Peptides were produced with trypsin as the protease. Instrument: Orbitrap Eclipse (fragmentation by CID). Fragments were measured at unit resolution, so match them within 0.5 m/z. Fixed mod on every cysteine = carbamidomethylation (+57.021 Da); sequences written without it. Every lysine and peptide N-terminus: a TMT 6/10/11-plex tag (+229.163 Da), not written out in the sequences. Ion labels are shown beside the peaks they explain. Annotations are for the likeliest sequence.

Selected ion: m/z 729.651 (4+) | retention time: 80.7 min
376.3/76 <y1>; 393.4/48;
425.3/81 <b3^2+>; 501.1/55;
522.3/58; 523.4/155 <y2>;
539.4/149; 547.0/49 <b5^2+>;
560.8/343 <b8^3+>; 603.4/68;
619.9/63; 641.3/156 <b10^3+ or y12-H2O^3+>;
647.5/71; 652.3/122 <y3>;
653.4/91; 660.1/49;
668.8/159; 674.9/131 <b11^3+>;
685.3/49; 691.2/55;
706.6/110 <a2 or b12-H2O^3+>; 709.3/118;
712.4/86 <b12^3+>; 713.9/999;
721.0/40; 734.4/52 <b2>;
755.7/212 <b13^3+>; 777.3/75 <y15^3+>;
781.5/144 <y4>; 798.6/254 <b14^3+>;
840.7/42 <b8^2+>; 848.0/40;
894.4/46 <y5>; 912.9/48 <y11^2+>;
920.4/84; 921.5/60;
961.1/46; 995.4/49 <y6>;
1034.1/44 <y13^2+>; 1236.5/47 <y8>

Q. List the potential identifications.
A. KM(+15.99)DQDKDDQITLEEFK
Confidence: secure, 99%

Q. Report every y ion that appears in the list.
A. y1, y2, y3, y4, y5, y6, y8, y11, y13 and y15.

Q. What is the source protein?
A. Hippocalcin-like protein 4 (Hpcal4, Q8BGZ1), residues 157 to 172.

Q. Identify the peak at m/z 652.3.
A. The ion y3 accounts for m/z 652.3: the last 3 residues (EFK), charge 1+.